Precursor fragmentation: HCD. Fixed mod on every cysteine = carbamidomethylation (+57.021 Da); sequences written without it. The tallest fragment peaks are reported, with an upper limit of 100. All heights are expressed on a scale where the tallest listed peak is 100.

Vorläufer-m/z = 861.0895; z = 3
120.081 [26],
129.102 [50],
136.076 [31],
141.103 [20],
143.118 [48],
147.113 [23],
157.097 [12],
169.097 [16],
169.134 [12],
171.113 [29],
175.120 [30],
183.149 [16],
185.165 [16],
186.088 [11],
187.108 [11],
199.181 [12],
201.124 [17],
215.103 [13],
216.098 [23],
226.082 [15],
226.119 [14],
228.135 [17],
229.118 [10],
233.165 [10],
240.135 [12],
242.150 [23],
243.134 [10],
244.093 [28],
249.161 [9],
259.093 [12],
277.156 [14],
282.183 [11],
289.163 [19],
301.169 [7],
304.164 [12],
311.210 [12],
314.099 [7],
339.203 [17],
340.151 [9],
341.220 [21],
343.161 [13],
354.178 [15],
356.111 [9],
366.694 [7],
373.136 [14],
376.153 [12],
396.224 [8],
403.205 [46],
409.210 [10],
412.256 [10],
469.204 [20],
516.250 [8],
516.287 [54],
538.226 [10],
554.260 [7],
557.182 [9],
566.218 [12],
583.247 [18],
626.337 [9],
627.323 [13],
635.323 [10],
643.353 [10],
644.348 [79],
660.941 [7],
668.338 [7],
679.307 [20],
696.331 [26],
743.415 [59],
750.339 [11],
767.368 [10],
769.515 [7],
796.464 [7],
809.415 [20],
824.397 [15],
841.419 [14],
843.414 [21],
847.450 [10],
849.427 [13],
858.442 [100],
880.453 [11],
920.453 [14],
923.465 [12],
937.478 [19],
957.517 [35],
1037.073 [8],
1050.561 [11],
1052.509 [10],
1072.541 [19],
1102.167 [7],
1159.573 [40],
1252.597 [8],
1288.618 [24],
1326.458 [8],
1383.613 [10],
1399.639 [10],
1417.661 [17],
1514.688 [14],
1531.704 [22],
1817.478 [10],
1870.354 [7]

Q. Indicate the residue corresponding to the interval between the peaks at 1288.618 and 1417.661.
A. Gap 129.043: glutamate (E), residue mass 129.043.

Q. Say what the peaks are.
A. 858.442 y7; 644.348 y5; 743.415 y6; 516.287 y4; 143.118 a2; 403.205 y3; 1159.573 y10; 957.517 y8; 175.120 y1; 171.113 b2; 244.093 NE internal; 1288.618 y11; 242.150 b3; 216.098 NE-28 internal; 1531.704 y13; 341.220 NLI internal; 469.204 PAGGAD internal; 141.103 AP-28 internal; 1072.541 y9; 289.163 y2; 937.478 b11; 228.135 NL internal; 339.203 b4; 1417.661 y12; 169.097 AP internal; 354.178 PAGGA internal; 226.082 NE-18 internal; 824.397 b10; 373.136 NEE internal; 920.453 b11-17; 1514.688 y13-17; 841.419 y7-17; 226.119 PAG internal; 627.323 y5-17; 343.161 DNL internal; 215.103 DV internal; 259.093 EE internal; 311.210 a4; 240.135 APA internal; 1050.561 b12; 282.183 LAP internal; 187.108 DV-28 internal; 186.088 AGG internal; 1399.639 y12-18

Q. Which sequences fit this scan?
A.
  GLAPAGGADNLINEESDVDVQLNNR, almost certain